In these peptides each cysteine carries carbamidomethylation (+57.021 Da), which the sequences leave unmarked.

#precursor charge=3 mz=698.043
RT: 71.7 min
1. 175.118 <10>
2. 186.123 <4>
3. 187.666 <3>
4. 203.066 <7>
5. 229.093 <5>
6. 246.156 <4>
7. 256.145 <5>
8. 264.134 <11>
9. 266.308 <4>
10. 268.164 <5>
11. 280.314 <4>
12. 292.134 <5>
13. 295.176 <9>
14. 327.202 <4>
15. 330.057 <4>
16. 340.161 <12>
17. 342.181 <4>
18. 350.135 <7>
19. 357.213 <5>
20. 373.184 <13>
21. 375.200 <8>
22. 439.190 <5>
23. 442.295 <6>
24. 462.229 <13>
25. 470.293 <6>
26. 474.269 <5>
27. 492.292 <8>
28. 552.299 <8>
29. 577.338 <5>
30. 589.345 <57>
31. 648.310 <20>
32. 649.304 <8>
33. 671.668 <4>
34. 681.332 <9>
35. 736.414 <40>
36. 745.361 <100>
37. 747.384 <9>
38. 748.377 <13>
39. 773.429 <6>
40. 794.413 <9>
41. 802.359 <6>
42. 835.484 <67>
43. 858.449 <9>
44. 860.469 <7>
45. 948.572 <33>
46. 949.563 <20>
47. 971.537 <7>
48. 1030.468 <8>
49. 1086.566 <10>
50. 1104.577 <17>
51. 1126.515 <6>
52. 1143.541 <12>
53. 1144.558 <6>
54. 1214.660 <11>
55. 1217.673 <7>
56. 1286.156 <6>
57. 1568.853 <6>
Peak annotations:
* 175.12 = y1 +R
* 246.16 = y2 +A
* 375.20 = y3 +E
* 462.23 = y4 +S
* 648.31 = y5 +W
* 745.36 = y6 +P
* 373.18 = y6^2
* 858.45 = y7 +I
* 971.54 = y8 +L
* 1086.57 = y9 +D
* 1214.66 = y10 +K
* 292.13 = b2 +QY
* 439.19 = b3 +F
* 649.30 = b5-NH3
* 747.38 = b6-H2O
* 748.38 = b6-NH3
* 860.47 = b7-H2O
* 1104.58 = b9-NH3
* 552.30 = b9-H2O^2
* 1217.67 = b10-NH3
* 264.13 = a2
* 327.20 = INV internal
* 357.21 = IKD internal
* 474.27 = FINV internal
Interpretation: QYFINVIKDLIPWSEAR
Match probability: 0.90
Other candidates: none
Modifications: none
Elemental formula: C99H150N24O26
Intensity explained: 44%
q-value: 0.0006
Protein match: phosphoenolpyruvate--glycerone phosphotransferase (dhaL, E6MG44)
Location: 8-24
Taxon: Pseudoramibacter alactolyticus
Precursor neutral mass: 2091.107 Da
Order not shown by the fragments: Q1-Y2, I4-I7

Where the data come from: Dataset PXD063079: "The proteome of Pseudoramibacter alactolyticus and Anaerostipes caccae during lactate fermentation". Species in the dataset: Anaerostipes caccae and Pseudoramibacter alactolyticus. Conditions of this sample: material: cells; time: mid-exponential phase. Digestion was done with trypsin. The instrument in this experiment was Q Exactive; ions were fragmented by HCD.